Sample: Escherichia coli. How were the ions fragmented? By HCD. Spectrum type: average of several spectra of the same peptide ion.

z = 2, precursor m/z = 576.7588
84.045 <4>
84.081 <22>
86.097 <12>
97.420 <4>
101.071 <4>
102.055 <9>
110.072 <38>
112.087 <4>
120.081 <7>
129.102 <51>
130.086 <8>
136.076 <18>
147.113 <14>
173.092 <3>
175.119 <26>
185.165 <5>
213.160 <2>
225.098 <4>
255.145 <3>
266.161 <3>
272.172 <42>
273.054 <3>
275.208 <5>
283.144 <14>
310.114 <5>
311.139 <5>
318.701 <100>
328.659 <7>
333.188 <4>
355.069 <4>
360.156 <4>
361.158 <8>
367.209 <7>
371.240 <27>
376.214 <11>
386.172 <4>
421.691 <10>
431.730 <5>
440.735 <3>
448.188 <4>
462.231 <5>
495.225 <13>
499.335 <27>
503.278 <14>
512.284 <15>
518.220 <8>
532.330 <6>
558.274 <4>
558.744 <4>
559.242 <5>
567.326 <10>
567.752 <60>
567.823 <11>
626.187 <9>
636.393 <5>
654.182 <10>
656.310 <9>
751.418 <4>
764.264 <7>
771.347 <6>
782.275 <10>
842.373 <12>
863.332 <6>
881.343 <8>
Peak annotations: y(5)++ (318.70); prec-H2O++ (567.75); y(2) (272.17); imm. H (110.07); y(4) (499.34); y(3) (371.24); y(1) (175.12); imm. K-NH3 (84.08); y(6)++ (376.21); b(6) (782.28); b(5) (654.18); imm. E (102.06); a(5) (626.19); b(7) (881.34); b(6)-H2O (764.26); b(7)-H2O (863.33); y(5) (636.39); y(7)-H2O++ (431.73); imm. E-H2O (84.05); y(6) (751.42); imm. R-NH3 (112.09); y(2)-NH3 (255.15); internal HK (266.16); y(7)++ (440.74); b(2) (273.05)
Candidate peptides:
1. C[Pyro-carbamidomethyl]EEN[Deamidated]HKVPR [99%]
Calculated mass: 1151.5030 Da | Species: Escherichia coli | Stretches of unproven order: C1-E2